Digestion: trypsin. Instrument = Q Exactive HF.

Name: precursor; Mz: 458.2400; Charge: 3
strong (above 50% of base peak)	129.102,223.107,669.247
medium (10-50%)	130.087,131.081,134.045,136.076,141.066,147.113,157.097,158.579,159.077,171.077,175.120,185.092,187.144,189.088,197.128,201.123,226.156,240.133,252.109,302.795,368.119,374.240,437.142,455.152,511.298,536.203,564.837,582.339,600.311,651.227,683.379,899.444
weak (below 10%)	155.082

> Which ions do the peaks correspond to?
147.113: y1
374.240: y3
511.298: y4
582.339: y5
683.379: y6
159.077: b2
129.102: y1-H2O
130.087: y1-NH3
141.066: b2-H2O
131.081: a2

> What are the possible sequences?
* GTLTTSETAHNLK (0.99)

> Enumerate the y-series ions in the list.
y1, y3, y4, y5 and y6.

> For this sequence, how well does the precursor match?
We calculate m/z 458.2404, so the error is -0.9 ppm.

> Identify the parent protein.
Elongation factor 2 (IFM46972_04705, A0A8H3RXQ3, Aspergillus udagawae), residues 523 to 535 (other genes whose proteins hold it: 4).

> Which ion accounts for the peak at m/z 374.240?
What appears at m/z 374.240 is y3, namely the last 3 residues (NLK), charge 1+.